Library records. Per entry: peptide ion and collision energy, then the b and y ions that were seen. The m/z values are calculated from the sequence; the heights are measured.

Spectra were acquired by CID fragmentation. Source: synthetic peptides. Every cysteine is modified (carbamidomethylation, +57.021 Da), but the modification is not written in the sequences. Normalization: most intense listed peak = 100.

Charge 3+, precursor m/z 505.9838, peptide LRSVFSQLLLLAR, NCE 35
[175.12,11] = y1; [228.65,7] = b4++; [236.67,3] = y4++; [246.16,40] = y2;
[270.19,4] = b2; [293.21,8] = y5++; [302.18,5] = b5++; [345.70,6] = b6++;
[349.75,12] = y6++; [357.22,4] = b3; [359.24,76] = y3; [409.73,23] = b7++;
[413.78,8] = y7++; [456.29,13] = b4; [457.30,39] = y8++; [466.27,90] = b8++;
[472.32,100] = y4; [522.81,80] = b9++; [530.83,6] = y9++; [579.36,94] = b10++;
[585.41,61] = y5; [603.36,7] = b5; [623.88,5] = y11++; [635.90,39] = b11++;
[671.42,17] = b12++; [690.39,6] = b6; [698.49,17] = y6; [701.93,11] = y12++;
[818.45,8] = b7; [826.55,2] = y7; [913.58,3] = y8; [931.54,10] = b8;
[1044.62,2] = b9; [1157.70,1] = b10

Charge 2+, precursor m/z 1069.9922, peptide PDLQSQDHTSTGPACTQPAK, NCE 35
[315.20,8] = y3; [326.17,1] = b3; [443.26,1] = y4; [454.23,7] = b4;
[541.26,2] = b5; [544.31,5] = y5; [634.28,1] = b12++; [669.32,5] = b6;
[704.34,10] = y6; [775.38,2] = y7; [784.35,25] = b7; [799.86,1] = y15++;
[843.38,12] = y16++; [848.87,2] = b16++; [872.43,23] = y8; [907.41,4] = y17++;
[912.89,9] = b17++; [921.41,20] = b8; [929.45,39] = y9; [961.42,2] = b18++;
[963.95,100] = y18++; [996.94,12] = b19++; [1021.47,7] = y19++; [1022.45,24] = b9;
[1030.50,28] = y10; [1109.49,8] = b10; [1117.53,36] = y11; [1210.53,17] = b11;
[1218.58,28] = y12; [1267.55,16] = b12; [1355.64,44] = y13; [1435.64,12] = b14;
[1470.66,16] = y14; [1595.68,5] = b15; [1598.72,4] = y15; [1685.75,9] = y16;
[1696.72,4] = b16; [1824.78,29] = b17

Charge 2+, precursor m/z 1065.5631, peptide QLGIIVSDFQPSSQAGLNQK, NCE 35
[389.21,4] = y3; [412.26,2] = b4; [502.30,1] = y4; [525.34,3] = b5;
[559.32,8] = y5; [579.30,2] = y11++; [624.41,4] = b6; [630.36,7] = y6;
[711.44,1] = b7; [758.42,3] = y7; [803.40,2] = y15++; [826.47,4] = b8;
[845.45,7] = y8; [859.94,2] = y16++; [916.48,1] = y17++; [932.48,3] = y9;
[944.99,3] = y18++; [973.54,6] = b9; [1001.53,2] = y19++; [1029.53,100] = y10;
[1101.59,16] = b10; [1157.59,11] = y11; [1285.68,2] = b12; [1304.66,14] = y12;
[1372.71,2] = b13; [1419.69,10] = y13; [1500.77,3] = b14; [1506.72,29] = y14;
[1571.81,3] = b15; [1605.79,14] = y15; [1718.87,7] = y16; [1741.91,2] = b17

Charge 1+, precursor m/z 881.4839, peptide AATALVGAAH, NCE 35
[298.15,3] = y3; [355.17,53] = y4; [428.25,6] = b5; [454.24,39] = y5;
[527.32,19] = b6; [567.32,18] = y6; [584.34,21] = b7; [638.36,27] = y7;
[655.38,81] = b8; [726.41,100] = b9; [739.41,23] = y8; [810.45,15] = y9

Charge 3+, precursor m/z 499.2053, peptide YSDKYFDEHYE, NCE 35
[148.06,3] = y1; [251.10,10] = b2; [311.12,10] = y2; [346.63,3] = y5++;
[366.13,2] = b3; [402.68,4] = b6++; [420.16,7] = y6++; [448.18,4] = y3;
[460.20,5] = b7++; [565.74,9] = y8++; [577.23,15] = y4; [593.25,14] = b9++;
[623.26,100] = y9++; [657.29,11] = b5; [666.77,95] = y10++; [674.78,14] = b10++;
[692.25,23] = y5; [839.32,5] = y6; [919.38,1] = b7; [1002.38,4] = y7

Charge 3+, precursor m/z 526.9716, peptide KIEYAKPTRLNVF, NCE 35
[166.09,8] = y1; [242.19,1] = b2; [265.15,3] = y2; [371.23,2] = b3;
[415.74,2] = b7++; [423.75,40] = y7++; [466.27,19] = b8++; [487.79,3] = y8++;
[534.29,1] = b4; [544.32,1] = b9++; [600.86,1] = b10++; [605.33,29] = b5;
[648.38,2] = y5; [657.88,7] = b11++; [669.36,32] = y11++; [707.41,28] = b12++;
[725.91,100] = y12++; [733.42,13] = b6; [749.43,3] = y6; [846.48,40] = y7

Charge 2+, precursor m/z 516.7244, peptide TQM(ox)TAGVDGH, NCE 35
[156.08,1] = y1; [213.10,13] = y2; [230.11,49] = b2; [242.61,2] = y5++;
[328.13,26] = y3; [377.15,6] = b3; [402.17,10] = y8++; [427.19,3] = y4;
[466.20,11] = y9++; [478.20,7] = b4; [484.22,35] = y5; [549.23,12] = b5;
[555.25,18] = y6; [606.26,3] = b6; [656.30,42] = y7; [705.32,7] = b7;
[803.34,100] = y8; [820.35,8] = b8

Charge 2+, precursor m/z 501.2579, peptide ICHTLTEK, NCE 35
[274.12,20] = b2; [276.16,2] = y2; [364.70,22] = y6++; [377.20,7] = y3;
[411.18,8] = b3; [444.72,56] = y7++; [490.29,5] = y4; [512.23,2] = b4;
[591.33,20] = y5; [625.31,4] = b5; [726.36,3] = b6; [728.39,100] = y6;
[855.40,8] = b7; [888.42,9] = y7